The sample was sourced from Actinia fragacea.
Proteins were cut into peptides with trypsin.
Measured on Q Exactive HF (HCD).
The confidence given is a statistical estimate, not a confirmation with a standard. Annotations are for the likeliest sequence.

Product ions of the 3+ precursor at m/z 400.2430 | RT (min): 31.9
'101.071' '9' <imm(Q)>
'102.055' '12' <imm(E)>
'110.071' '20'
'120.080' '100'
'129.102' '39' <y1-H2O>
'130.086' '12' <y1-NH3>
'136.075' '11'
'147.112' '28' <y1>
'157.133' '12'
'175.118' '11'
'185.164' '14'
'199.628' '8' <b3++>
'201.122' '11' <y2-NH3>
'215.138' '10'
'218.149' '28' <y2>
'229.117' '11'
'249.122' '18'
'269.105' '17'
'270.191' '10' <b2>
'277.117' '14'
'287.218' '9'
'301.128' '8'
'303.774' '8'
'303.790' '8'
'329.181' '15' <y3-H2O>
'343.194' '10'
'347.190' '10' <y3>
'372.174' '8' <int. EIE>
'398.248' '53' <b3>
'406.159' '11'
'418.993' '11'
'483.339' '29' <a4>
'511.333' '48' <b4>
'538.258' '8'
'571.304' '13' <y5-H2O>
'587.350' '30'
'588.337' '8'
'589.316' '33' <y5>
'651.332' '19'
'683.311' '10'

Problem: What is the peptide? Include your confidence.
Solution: {"RIQLVEIEAK": "99%"}

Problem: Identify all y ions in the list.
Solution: y1, y2, y3 and y5.

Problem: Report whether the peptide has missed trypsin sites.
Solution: 1, located after R1.